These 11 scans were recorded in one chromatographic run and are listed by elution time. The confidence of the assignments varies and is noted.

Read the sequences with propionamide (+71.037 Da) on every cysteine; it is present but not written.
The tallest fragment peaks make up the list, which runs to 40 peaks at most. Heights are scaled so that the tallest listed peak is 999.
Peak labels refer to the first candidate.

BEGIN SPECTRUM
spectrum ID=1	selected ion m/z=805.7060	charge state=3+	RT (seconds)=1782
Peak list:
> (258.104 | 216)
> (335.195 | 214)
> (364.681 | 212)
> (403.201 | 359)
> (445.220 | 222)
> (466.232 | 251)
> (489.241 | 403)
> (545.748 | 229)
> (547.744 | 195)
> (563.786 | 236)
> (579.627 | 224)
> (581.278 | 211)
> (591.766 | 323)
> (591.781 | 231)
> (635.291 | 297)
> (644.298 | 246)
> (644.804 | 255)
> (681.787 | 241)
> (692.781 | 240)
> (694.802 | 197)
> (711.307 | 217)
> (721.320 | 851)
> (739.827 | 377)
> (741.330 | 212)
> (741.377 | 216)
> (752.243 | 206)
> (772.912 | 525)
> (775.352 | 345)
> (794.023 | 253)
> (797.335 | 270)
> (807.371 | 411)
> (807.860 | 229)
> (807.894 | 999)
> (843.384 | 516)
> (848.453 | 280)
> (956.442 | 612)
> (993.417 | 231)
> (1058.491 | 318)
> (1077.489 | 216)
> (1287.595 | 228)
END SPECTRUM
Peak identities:
489.241 y5
956.442 y10
843.384 b9
1287.595 b14
635.291 y14-17^2
Possible peptides:
- APEQSSTAAAQSASATDT(-h2o)ATPGAADR (15%)
- APEQSSTAAAQSASATDTAT(-h2o)PGAADR (15%)
- APEQSSTAAAQSASATD(-h2o)TATPGAADR (10%)
Same sequence; the site is what is uncertain.

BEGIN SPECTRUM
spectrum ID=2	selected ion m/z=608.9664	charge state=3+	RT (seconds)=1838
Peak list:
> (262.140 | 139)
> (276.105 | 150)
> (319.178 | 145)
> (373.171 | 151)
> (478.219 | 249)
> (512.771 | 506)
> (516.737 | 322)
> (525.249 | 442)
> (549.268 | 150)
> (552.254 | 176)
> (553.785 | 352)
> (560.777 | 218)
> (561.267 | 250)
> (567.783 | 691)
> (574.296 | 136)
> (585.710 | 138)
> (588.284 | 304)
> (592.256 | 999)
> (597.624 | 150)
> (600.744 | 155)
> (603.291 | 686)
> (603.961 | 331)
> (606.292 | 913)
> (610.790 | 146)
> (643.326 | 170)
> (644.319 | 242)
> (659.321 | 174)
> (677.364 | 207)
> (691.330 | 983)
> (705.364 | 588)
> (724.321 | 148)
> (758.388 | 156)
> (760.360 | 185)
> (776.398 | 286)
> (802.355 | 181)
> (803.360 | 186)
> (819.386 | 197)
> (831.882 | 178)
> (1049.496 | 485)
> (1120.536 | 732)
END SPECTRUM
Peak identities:
262.140 y2 +DK
478.219 y4 +SE
592.256 y5 +N
691.330 y6 +V
819.386 y7 +Q
1049.496 y9 +FT(-h2o)
525.249 y9^2
1120.536 y10 +A
560.777 y10^2
606.292 b5
705.364 b6 +V
776.398 b7 +A
567.783 b10^2 +FT(-h2o)Q
373.171 y3-18
802.355 y7-17
516.737 y9-17^2
552.254 y10-17^2
588.284 b5-18
758.388 b7-18
677.364 a6
603.291 p-17^3
803.360 y7-17+i
Possible peptides:
- KTCTTVAFT(-h2o)QVNSEDK (85%)
Protein: Large ribosomal subunit protein eL8 (RPL7A, P62424)

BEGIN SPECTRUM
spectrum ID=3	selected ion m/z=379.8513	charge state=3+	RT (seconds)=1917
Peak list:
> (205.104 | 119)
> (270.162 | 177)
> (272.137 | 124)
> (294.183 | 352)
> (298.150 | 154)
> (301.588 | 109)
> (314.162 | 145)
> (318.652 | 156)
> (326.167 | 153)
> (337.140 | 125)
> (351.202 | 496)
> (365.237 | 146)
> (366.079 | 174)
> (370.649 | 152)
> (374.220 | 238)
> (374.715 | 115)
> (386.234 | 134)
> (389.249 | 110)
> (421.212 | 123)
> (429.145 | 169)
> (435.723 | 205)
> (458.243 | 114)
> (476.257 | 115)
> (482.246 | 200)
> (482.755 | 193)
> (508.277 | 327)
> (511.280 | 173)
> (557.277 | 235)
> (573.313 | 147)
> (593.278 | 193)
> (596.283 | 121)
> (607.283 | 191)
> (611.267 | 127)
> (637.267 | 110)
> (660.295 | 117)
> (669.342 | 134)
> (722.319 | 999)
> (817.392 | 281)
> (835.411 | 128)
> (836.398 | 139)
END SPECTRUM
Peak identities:
294.183 y2 +FK
351.202 y3 +G
482.246 y4 +M
593.278 y5 +E(-h2o)
722.319 y6 +E
835.411 y7 +L
817.392 y7-18
429.145 internal-EE(-h2o)MG
Possible peptides:
- CKLEE(-h2o)MGFK (65%)
- CKLE(-h2o)EMGFK (25%)
Same sequence; the site is what is uncertain.

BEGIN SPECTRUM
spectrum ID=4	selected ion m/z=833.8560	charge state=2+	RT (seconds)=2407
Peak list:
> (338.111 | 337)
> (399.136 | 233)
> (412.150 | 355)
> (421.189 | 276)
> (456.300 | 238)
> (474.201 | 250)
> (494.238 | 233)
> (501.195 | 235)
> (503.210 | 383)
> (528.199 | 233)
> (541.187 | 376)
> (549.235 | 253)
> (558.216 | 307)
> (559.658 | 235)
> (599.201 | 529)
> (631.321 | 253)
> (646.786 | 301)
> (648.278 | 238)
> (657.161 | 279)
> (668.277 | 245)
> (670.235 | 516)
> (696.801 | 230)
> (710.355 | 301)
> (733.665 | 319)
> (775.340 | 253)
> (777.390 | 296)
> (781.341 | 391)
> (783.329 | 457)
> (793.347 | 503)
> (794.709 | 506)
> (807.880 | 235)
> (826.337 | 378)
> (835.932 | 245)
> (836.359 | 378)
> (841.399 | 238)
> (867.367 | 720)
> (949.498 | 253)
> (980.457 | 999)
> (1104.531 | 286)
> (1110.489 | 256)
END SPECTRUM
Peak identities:
867.367 y7
980.457 y8 +I
558.216 b6
648.278 y5-18
668.277 y11-17^2
696.801 y12-17^2
412.150 b5-17
541.187 b6-17
670.235 b7-17
783.329 b8-17
Possible peptides:
- AGEGNEEISNM(ox)IHSY (60%)

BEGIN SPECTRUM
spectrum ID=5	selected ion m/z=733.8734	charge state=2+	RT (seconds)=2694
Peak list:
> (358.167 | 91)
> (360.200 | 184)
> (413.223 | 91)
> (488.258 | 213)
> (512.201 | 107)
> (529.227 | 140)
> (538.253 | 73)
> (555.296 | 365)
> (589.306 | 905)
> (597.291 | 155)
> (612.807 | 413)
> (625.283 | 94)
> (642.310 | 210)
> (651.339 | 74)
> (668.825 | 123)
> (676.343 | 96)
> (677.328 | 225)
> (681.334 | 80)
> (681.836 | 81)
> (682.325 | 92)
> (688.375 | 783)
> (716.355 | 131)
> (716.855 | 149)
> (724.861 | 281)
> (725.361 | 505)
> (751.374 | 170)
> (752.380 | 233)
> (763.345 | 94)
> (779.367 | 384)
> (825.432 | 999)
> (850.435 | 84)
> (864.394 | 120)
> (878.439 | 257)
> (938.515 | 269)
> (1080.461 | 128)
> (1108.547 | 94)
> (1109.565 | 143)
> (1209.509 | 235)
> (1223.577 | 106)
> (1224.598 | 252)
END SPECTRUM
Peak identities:
360.200 y4
488.258 y5 +Q
589.306 y6 +T
688.375 y7 +V
825.432 y8 +H
413.223 y8^2
938.515 y9 +L
555.296 y11^2 +GN
1224.598 y12 +D
612.807 y12^2
677.328 y13^2 +E
358.167 b3 +LED
529.227 b5 +GN
642.310 b6 +L
779.367 b7 +H
878.439 b8 +V
668.825 y13-17^2
512.201 b5-17
625.283 b6-17
751.374 a7
724.861 p-18^2
725.361 p-17^2
Possible peptides:
- LEDGNLHVTQGAGR (99%)
Protein: Dihydropyrimidinase-related protein 3 (DPYSL3, Q14195)

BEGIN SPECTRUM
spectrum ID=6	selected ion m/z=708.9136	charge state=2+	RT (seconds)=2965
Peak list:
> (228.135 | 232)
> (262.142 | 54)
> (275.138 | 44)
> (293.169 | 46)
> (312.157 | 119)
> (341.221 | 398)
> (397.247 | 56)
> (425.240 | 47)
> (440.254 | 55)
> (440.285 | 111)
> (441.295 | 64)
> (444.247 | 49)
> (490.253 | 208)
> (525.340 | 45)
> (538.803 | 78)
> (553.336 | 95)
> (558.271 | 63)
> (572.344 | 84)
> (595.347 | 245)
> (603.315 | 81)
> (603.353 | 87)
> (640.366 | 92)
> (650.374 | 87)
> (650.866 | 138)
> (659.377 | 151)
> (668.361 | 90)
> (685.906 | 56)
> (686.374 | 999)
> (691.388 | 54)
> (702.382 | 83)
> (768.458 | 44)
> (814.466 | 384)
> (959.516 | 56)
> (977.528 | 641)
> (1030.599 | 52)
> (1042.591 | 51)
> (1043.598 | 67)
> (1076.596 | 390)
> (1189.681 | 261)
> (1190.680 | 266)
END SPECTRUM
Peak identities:
262.142 y2 +S(fo)K
490.253 y4 +DL
686.374 y6 +PV
814.466 y7 +K
977.528 y8 +Y
1076.596 y9 +V
538.803 y9^2
1189.681 y10 +I
595.347 y10^2
659.377 y11^2 +Q
228.135 b2 +VQ
341.221 b3 +I
440.285 b4 +V
603.353 b5 +Y
1042.591 b9
668.361 y6-18
959.516 y8-18
650.374 y11-18^2
650.866 y11-17^2
312.157 internal-PVD
425.240 internal-PVDL
440.254 internal-KPVD
1043.598 b9+i
1190.680 y10+i
Possible peptides:
- VQIVYKPVDLS(fo)K (90%)
Protein: Microtubule-associated protein tau (MAPT, P10636)

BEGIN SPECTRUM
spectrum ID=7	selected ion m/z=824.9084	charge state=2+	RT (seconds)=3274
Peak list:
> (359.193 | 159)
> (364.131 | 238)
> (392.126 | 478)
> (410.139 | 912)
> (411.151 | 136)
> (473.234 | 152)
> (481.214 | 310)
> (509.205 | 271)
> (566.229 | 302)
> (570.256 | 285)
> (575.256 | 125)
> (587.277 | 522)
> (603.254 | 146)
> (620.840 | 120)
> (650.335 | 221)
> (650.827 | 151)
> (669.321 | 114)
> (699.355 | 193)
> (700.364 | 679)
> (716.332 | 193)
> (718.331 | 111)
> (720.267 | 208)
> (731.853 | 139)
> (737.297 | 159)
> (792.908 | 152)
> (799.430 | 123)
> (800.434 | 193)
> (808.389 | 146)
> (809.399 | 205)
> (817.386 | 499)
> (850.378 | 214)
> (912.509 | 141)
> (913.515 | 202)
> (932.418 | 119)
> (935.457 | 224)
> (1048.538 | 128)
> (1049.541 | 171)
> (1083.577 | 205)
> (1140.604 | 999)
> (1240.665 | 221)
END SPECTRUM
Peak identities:
359.193 y3 +PDK
473.234 y4 +N
587.277 y5 +N
700.364 y6 +I
799.430 y7 +V
912.509 y8 +L
1083.577 y10 +GN
1140.604 y11 +G
410.139 b3 +(fo)-YSM
509.205 b4 +V
566.229 b5 +G
737.297 b7 +GN
850.378 b8 +L
570.256 y5-17
392.126 b3-18
720.267 b7-17
932.418 b9-17
481.214 a4
Possible peptides:
- (fo)-YSMVGGNLVINNPDK (80%)
- YS(fo)MVGGNLVINNPDK (10%)
Same sequence; the site is what is uncertain.
Protein: Contactin-1 (CNTN1, Q12860)

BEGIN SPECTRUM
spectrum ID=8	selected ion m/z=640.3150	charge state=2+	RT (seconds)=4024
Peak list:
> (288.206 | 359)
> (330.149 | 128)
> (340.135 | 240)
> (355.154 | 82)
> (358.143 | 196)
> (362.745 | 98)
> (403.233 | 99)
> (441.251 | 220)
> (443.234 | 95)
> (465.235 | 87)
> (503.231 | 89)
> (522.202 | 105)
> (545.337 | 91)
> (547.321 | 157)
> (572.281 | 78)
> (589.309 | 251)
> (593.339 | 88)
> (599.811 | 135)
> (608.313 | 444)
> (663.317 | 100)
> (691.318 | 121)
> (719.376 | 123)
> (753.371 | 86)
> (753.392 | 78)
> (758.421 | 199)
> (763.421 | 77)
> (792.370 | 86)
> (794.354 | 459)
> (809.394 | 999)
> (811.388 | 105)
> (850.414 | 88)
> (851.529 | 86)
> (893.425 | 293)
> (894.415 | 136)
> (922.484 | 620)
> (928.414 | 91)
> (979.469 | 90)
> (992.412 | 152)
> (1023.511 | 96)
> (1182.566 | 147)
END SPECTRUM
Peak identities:
288.206 y2 +IR
403.233 y3 +D
589.309 y4 +W
809.394 y6 +GY
922.484 y7 +L
1023.511 y8 +T
358.143 b3 +(fo)-PMT
691.318 b6 +LGY
992.412 b8 +WD
572.281 y4-17
792.370 y6-17
340.135 b3-18
330.149 a3
663.317 a6
522.202 internal-GYWD
Possible peptides:
- (fo)-PMTLGYWDIR (80%)
- PMT(fo)LGYWDIR (5%)
Same sequence; the site is what is uncertain.
Protein: Glutathione S-transferase Mu 5 (GSTM5, P46439)

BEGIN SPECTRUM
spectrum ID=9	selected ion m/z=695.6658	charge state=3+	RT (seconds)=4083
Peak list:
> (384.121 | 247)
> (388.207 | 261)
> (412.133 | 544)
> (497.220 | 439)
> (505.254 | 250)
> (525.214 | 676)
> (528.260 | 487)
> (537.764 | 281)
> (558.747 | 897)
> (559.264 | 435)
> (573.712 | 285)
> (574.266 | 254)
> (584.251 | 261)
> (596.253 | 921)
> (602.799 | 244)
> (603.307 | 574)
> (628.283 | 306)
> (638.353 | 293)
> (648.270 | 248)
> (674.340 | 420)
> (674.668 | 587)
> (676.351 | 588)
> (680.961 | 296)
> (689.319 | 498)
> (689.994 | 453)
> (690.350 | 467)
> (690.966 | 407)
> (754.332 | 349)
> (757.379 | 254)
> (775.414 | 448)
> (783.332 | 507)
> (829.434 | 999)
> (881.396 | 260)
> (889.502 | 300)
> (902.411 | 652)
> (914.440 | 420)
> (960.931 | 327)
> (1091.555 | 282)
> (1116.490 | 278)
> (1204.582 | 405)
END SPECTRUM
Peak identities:
638.353 y5
775.414 y6 +H
388.207 y6^2
1204.582 y10
602.799 y10^2
412.133 b3 +(fo)-HDM
525.214 b4 +L
596.253 b5 +A
881.396 b7 +WV
960.931 b16-18^2
497.220 a4
689.994 p-17^3
528.260 internal-HLNY
Possible peptides:
- (fo)-HDMLAWVNDSLHLNYTK (40%)

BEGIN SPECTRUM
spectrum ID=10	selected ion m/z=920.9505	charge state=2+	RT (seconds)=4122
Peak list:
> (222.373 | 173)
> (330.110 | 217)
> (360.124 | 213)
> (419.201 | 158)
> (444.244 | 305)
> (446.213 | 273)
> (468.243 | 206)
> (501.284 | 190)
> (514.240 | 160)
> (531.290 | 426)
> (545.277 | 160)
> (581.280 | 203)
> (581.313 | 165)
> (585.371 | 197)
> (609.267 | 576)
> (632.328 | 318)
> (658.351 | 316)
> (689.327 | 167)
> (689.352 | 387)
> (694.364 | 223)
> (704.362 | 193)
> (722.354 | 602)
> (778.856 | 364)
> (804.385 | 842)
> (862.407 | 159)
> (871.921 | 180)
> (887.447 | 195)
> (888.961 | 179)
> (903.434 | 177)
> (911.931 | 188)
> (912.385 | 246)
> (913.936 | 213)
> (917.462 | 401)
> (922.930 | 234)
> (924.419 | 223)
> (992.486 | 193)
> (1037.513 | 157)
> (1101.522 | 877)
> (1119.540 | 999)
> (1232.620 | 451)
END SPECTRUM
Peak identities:
531.290 y5
632.328 y6 +T
689.352 y7 +G
804.385 y8 +D
917.462 y9 +I
1119.540 y10 +W(ox)
1232.620 y11 +I
446.213 b4
609.267 b5 +Y
722.354 b6 +I
924.419 b7 +W(ox)
1037.513 b8 +I
1101.522 y10-18
862.407 y15-18^2
658.351 b6-64
911.931 p-18^2
Possible peptides:
- VQAM(ox)YIW(ox)IDGTGEGLR (90%)
Protein: Glutamine synthetase (GLUL, P15104)

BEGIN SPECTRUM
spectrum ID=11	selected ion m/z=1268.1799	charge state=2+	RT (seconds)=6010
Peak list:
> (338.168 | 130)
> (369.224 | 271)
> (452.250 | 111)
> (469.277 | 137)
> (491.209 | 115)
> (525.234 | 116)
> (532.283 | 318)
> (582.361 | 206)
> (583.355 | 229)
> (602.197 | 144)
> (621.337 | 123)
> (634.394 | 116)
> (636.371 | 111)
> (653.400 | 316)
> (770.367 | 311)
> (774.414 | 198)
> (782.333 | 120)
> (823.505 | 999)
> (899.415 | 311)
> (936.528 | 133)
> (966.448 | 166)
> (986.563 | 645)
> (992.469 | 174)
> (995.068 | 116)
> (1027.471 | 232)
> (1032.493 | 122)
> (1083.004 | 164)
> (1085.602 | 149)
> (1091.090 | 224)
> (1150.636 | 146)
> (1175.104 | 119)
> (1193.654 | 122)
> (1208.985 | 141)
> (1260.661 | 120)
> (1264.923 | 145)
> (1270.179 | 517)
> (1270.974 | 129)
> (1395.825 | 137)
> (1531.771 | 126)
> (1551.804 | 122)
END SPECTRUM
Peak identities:
338.168 y3 +VGY
770.367 y7
899.415 y8 +E
1027.471 y9 +Q
469.277 b4
582.361 b5 +L
653.400 b6 +A
823.505 b8 +GI
986.563 b9 +Y
1531.771 y14-18
452.250 b4-17
636.371 b6-17
Possible peptides:
- QLQVLAGIYPIAQIQEPYTAVGY (90%)
Protein: Guanine nucleotide-binding protein-like 1 (GNL1, P36915)

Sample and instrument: Organism of origin: Homo sapiens. Conditions of this sample: material: cerebral cortex; clinical group: chronic traumatic encephalopathy; extract: sarkosyl-insoluble fraction. For digestion, trypsin was used. The mass spectrometer was timsTOF Pro.